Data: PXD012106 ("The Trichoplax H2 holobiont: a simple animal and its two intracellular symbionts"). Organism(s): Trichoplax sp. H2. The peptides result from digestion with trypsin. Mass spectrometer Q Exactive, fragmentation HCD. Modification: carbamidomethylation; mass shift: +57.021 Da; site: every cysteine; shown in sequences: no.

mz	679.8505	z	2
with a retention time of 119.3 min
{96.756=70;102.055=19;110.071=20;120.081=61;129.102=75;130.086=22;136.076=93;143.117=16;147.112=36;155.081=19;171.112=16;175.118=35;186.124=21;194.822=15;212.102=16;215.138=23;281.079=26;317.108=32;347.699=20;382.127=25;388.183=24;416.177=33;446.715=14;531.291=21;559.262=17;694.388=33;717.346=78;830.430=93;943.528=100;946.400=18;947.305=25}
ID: SDNVLLGENGNVK, 99%
Calculated mass: 1357.6838 Da
Matched intensity: 48%
Bonds covered: 6 of 12
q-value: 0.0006
Source protein: non-specific serine/threonine protein kinase (TRIADDRAFT_52215, B3RM32)
Protein positions: 300-312
Precursor neutral mass: 1357.686 Da
Stretches of unproven order: S1-N3, G7-E8, N9-V12
Peak identities:
{96.756=70 <n/a>;102.055=19 <imm E>;110.071=20 <n/a>;120.081=61 <n/a>;129.102=75 <y1-H2O+>;130.086=22 <y1-NH3+>;136.076=93 <n/a>;143.117=16 <n/a>;147.112=36 <y1+>;155.081=19 <n/a>;171.112=16 <n/a>;175.118=35 <n/a>;186.124=21 <n/a>;194.822=15 <n/a>;212.102=16 <n/a>;215.138=23 <n/a>;281.079=26 <n/a>;317.108=32 <b3+>;347.699=20 <n/a>;382.127=25 <n/a>;388.183=24 <a4+>;416.177=33 <b4+>;446.715=14 <n/a>;531.291=21 <y5+>;559.262=17 <n/a>;694.388=33 <n/a>;717.346=78 <y7+>;830.430=93 <y8+>;943.528=100 <y9+>;946.400=18 <n/a>;947.305=25 <n/a>}